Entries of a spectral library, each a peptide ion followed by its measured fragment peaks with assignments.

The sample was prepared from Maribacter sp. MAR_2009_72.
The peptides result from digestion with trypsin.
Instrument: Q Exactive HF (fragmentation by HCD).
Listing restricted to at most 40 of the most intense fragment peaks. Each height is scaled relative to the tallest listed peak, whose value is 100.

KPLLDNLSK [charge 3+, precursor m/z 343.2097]
72.081,9 74.060,6[y1 2+] 84.044,4 84.081,15[Imm-K-NH3] 86.097,100[Imm-L/I] 87.055,6[Imm-N]
88.039,5[Imm-D] 110.071,5 120.081,10 123.117,6 129.102,15[y1-H2O] 130.086,9[y1-NH3]
136.076,5 143.094,52 147.113,19[y1] 156.102,5 169.133,8 175.119,28
187.144,8 197.128,8 199.180,8 200.139,5 216.097,5 217.134,12
226.155,6[b2] 227.174,4 234.145,14[y2] 243.146,36 249.126,5 321.229,9[b3-H2O]
339.239,16[b3] 409.217,5 425.261,4 440.235,15 452.321,4[b4] 460.274,5
541.258,4 559.266,7[y5-NH3] 587.298,20 588.317,15
Est. probability: 0.99

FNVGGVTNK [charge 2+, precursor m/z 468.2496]
70.066,4 72.081,41[Imm-V] 72.085,4 84.081,16[Imm-K-NH3] 86.097,17 101.071,4
110.071,5 120.081,100[Imm-F] 129.102,20[y1-H2O] 136.076,3 147.112,7[y1] 175.119,4
186.124,5[int. NV-CO] 187.144,40 214.116,3[int. NV] 215.139,5 217.096,15 219.150,22
234.124,8[a2] 245.092,14[b2-NH3] 247.144,6 261.155,11[y2] 262.118,50[b2] 276.154,3
303.214,10 304.100,6 316.165,5 328.165,7 360.708,3 362.201,13[y3]
440.356,4 518.292,10[y5] 575.312,31[y6] 618.306,4 674.382,17[y7] 689.340,14
719.400,5 720.410,14 788.427,4[y8] 836.412,5
Est. probability: 0.99